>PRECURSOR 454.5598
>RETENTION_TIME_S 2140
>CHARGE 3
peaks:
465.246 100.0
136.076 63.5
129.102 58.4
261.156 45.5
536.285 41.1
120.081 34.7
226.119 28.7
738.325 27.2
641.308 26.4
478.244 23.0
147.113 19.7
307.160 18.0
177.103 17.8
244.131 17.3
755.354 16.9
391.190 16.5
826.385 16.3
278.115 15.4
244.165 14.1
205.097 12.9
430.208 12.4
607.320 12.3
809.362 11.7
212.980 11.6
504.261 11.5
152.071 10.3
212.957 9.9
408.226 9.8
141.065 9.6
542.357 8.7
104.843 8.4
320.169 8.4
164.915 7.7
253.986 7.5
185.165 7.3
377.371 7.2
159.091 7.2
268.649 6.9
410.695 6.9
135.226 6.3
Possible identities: {"KWYYNAAGFNK": 0.99}
Modifications: none | Formula: C66H88N16O16 | Calculated mass: 1360.6564 Da | Precursor error: +0.8 ppm | Share of listed intensity explained: 73% | Bonds covered: 8 of 10 | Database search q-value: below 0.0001 | Taxon: Bos taurus
Identified fragments:
  465.25 y4
  136.08 Imm-Y
  129.10 y1-18
  261.16 y2
  536.29 y5
  120.08 Imm-F
  738.33 b5-17
  641.31 b4
  478.24 b3
  147.11 y1
  177.10 int. GF-28
  244.13 y2-17
  755.35 b5
  826.39 b6
  278.12 int. YN
  205.10 int. GF
  607.32 y6
  809.36 b6-17
  408.23 y3
  159.09 Imm-W
  268.65 y5^2

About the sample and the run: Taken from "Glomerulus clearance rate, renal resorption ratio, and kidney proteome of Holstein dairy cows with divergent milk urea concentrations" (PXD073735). Organism of origin: Bos taurus. Proteolytic enzyme: trypsin. Tandem mass spectra were obtained on Q Exactive HF.